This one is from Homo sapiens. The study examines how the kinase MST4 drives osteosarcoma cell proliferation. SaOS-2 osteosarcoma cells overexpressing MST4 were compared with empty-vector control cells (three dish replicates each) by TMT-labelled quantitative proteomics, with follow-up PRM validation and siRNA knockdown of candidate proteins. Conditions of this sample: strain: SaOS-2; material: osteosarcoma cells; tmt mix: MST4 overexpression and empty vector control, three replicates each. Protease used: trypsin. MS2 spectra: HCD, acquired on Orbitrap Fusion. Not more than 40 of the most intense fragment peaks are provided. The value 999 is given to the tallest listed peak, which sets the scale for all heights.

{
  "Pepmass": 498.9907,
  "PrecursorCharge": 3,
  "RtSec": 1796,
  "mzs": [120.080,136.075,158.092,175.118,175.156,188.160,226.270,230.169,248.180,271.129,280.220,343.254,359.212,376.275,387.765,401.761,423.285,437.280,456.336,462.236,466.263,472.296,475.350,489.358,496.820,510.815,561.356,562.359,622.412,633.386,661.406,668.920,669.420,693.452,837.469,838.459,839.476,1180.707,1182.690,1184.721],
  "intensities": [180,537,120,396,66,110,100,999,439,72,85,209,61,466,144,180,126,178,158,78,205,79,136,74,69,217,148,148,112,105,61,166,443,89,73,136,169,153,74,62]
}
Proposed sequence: (tmt)-K(tmt)NTAFVK(tmt)
Confidence: 99%
Mods: a TMT 6/10/11-plex tag on the N-terminus, a TMT 6/10/11-plex tag on K1 and a TMT 6/10/11-plex tag on K7
Molecular formula: C61[13C]12H122N13[15N]3O16
Precursor mass error: -2.4 ppm
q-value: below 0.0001
Protein match: Regulator of nonsense transcripts 2 (UPF2, Q9HAU5)
Species: Homo sapiens
Precursor neutral mass: 1493.950 Da
Residues the ladder does not order: K1-T3
What each peak is:
Imm-F 120.080
intact tag 230.169
y1 376.275
b3++ 401.761
b4++ 437.280
y2 475.350
b5++ 510.815
y3 622.412
y4 693.452